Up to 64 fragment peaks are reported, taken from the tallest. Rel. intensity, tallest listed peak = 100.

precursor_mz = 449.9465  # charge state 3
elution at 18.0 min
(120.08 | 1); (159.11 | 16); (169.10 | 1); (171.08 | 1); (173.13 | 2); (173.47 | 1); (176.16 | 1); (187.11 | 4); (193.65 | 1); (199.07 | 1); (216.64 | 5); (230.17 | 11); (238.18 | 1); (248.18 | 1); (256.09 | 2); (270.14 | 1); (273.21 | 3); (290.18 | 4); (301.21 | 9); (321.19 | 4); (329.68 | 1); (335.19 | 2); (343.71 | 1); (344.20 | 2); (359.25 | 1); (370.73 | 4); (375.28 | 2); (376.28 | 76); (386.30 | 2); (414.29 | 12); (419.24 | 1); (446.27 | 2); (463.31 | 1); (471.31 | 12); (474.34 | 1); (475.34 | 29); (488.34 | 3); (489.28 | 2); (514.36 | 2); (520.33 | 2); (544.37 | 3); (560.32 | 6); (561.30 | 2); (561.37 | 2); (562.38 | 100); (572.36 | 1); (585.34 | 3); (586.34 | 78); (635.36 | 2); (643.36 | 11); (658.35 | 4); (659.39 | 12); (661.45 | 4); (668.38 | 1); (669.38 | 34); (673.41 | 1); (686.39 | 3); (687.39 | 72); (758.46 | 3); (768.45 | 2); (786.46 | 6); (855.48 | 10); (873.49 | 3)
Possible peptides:
- (tmt)-AIGDTVSVK(tmt) (firm)
Formula: C54[13C]8H108N12[15N]2O18 | Theoretical neutral mass: 1346.8175 Da | Precursor error: +0.1 ppm | Source protein: Uncharacterized protein (CHLRE_18g750047v5, A0A2K3CNK7) | Residues: 626-634 | Observed mass: 1346.818 Da | Termini: one end was not made by the enzyme | Stretches of unproven order: none
Matched peaks: y1 +K(tmt) = 376.28; y2 +V = 475.34; y2(2+) = 238.18; y3 +S = 562.38; y4 +V = 661.45; b1 +(tmt)-A = 301.21; b2 +I = 414.29; b3 +G = 471.31; b4 +D = 586.34; b5 +T = 687.39; b6 +V = 786.46; b7 +S = 873.49; y1-NH3 = 359.25; y3-H2O = 544.37; b5-H2O = 669.38; b6-H2O = 768.45; b7-H2O = 855.48; a1 = 273.21; a2 = 386.30; a5 = 659.39; a6 = 758.46; int(VS-CO) = 159.11; int(VS-H2O) = 169.10; int(VS) = 187.11; tag ion = 230.17

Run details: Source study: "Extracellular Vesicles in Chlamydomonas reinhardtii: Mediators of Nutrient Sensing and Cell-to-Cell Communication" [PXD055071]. Organism: Chlamydomonas reinhardtii. Proteolytic enzyme: trypsin. Peptides were fragmented with HCD and the spectra were recorded on Orbitrap Fusion.